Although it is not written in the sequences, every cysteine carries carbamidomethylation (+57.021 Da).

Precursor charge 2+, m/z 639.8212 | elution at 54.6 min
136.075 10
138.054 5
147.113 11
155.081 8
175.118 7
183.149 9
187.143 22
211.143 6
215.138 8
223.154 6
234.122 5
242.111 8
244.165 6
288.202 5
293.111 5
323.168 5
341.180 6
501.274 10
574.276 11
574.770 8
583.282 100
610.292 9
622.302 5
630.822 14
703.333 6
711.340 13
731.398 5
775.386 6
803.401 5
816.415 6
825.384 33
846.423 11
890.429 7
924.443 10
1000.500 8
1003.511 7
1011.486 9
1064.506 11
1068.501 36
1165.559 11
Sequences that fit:
* LPGSVNTSFNSR (99%)
PTMs: none
Chemical formula: C54H87N17O19
Calculated mass: 1277.6364 Da
Precursor error: -6.7 ppm
Bonds covered: 8 of 11
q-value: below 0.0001
Source protein: DNA excision repair protein ERCC-6-like (Ercc6l, G3I0H1)
Position in protein: 1081-1092
Organism: Cricetulus griseus
Precursor neutral mass: 1277.628 Da
Residues whose order the peaks leave open: S8-S11
Marked peaks: y1 = 175.118, y5 = 610.292, y6 = 711.340, y7 = 825.384, y8 = 924.443, y9 = 1011.486, y10 = 1068.501, y11 = 1165.559, y11^2+ = 583.282, b2 = 211.143, y11-H2O^2+ = 574.276, y11-NH3^2+ = 574.770, a2 = 183.149, precursor-H2O^2+ = 630.822, internal-PG = 155.081, internal-PGS = 242.111, internal-PGSV = 341.180

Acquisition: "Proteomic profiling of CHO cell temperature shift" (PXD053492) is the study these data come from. The sample analysed here came from Cricetulus griseus. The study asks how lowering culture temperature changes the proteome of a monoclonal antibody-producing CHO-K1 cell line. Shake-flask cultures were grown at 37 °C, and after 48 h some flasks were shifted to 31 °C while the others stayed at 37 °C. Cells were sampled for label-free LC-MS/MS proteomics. Proteolysis was carried out with trypsin. Which instrument and fragmentation? Orbitrap Eclipse and HCD.